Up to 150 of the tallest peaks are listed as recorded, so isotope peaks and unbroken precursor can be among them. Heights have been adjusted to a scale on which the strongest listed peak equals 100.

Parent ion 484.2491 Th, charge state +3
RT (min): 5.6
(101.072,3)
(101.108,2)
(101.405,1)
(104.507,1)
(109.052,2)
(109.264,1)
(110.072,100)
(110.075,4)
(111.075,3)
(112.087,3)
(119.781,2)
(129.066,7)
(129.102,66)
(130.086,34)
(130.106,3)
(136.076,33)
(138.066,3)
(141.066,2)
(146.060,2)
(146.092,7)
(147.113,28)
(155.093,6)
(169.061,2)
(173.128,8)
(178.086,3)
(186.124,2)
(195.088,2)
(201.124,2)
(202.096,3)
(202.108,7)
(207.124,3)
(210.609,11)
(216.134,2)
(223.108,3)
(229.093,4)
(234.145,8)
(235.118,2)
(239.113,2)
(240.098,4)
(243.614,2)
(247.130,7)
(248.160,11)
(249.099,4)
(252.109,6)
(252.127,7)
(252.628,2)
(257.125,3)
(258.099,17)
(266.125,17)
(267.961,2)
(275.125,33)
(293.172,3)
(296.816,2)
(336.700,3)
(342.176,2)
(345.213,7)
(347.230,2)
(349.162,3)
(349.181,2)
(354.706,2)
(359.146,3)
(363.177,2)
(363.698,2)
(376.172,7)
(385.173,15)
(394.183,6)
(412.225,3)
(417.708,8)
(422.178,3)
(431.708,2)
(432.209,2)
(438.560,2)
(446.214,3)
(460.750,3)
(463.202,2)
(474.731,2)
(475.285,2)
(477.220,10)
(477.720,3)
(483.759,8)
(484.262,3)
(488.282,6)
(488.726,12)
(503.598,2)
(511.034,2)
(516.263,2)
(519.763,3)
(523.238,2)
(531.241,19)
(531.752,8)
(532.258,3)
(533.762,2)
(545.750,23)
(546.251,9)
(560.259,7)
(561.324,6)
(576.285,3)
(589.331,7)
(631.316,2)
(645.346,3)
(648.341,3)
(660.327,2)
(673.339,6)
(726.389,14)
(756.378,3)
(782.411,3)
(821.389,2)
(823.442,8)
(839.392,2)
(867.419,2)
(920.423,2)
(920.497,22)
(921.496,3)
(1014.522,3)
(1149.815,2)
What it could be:
  HHQQPPHNNLTK, very high
Modified residues: none; Formula: C62H95N23O18; Monoisotopic mass: 1449.7225 Da; Share of listed intensity explained: 63%; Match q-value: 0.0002; Source protein: Pleckstrin homology domain-containing family A member 6 (Plekha6, Q7TQG1); Residues: 189-200; Species: Mus musculus; Measured neutral mass: 1449.725 Da; Stretches of unproven order: none
What each peak is: 101.07 (immonium Q), 101.11 (immonium K), 110.07 (immonium H), 111.08 (immonium H isotope), 129.10 (y1-H2O), 130.09 (y1-NH3), 130.11 (y1-H2O isotope), 138.07 (b2 2+), 147.11 (y1), 202.10 (b3 2+), 207.12 (internal PH-CO), 229.09 (internal NN), 235.12 (internal PH), 247.13 (a2), 248.16 (y2), 252.11 (internal HN), 257.13 (internal QQ), 266.13 (b4 2+), 275.13 (b2), 342.18 (internal NNL), 349.16 (internal PHN), 363.18 (b6 2+), 363.70 (y6 2+), 385.17 (b3-H2O), 394.18 (internal HQQ), 412.23 (y7 2+), 431.71 (b7 2+), 438.56 (y11 3+), 446.21 (internal PPHN), 460.75 (y8 2+), 463.20 (internal PHNN), 475.29 (y4), 488.73 (b8 2+), 516.26 (y9-NH3 2+), 531.24 (b4), 545.75 (b9 2+), 546.25 (b9 2+ isotope), 560.26 (internal PPHNN), 576.29 (internal PHNNL), 589.33 (y5), 673.34 (internal PPHNNL), 726.39 (y6), 823.44 (y7), 920.50 (y8), 921.50 (y8 isotope)

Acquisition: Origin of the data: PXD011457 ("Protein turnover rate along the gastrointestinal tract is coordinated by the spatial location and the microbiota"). Source species: Mus musculus. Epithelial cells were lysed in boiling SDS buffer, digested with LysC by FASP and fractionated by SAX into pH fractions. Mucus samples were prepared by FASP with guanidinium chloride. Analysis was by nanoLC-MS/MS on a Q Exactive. Experimental condition: fraction: SAX fraction pH 11. The method of fragmentation was HCD.